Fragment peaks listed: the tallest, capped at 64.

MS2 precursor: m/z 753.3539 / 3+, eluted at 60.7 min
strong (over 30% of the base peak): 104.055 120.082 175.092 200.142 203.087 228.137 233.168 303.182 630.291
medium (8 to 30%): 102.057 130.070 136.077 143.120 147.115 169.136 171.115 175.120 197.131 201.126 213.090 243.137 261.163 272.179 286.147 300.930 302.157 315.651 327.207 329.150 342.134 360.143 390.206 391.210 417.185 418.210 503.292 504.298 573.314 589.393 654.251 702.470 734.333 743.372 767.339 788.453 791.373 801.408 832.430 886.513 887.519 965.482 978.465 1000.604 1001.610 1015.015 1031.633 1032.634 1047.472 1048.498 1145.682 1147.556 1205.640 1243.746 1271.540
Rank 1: MAVDFLNPVFNNELPDDQR plus an aluminium ion in place of three protons (+23.958 Da), site not determined
ID confidence: fairly confident
Source protein: Glucose-6-phosphate isomerase (pgi, A0AB35FY63); Taxon: Leuconostoc gelidum; Neutral mass: 2257.040 Da
Marked peaks:
- 104.055: imm M
- 120.082: imm F
- 143.120: AV-CO internal
- 169.136: PV-CO internal
- 171.115: AV internal
- 175.092: a2+
- 175.120: y1+
- 197.131: PV internal
- 200.142: LN-CO internal
- 203.087: b2+
- 213.090: PD internal
- 228.137: LN internal
- 233.168: FL-CO internal
- 261.163: FL internal
- 302.157: b3+
- 303.182: y2+
- 315.651: y5++
- 417.185: b4+
- 418.210: y3+
- 630.291: y5+
- 734.333: y12++
- 743.372: y6+
- 1271.540: y10+

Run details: enzyme=trypsin. Spectra were recorded on Q Exactive HF-X using HCD fragmentation.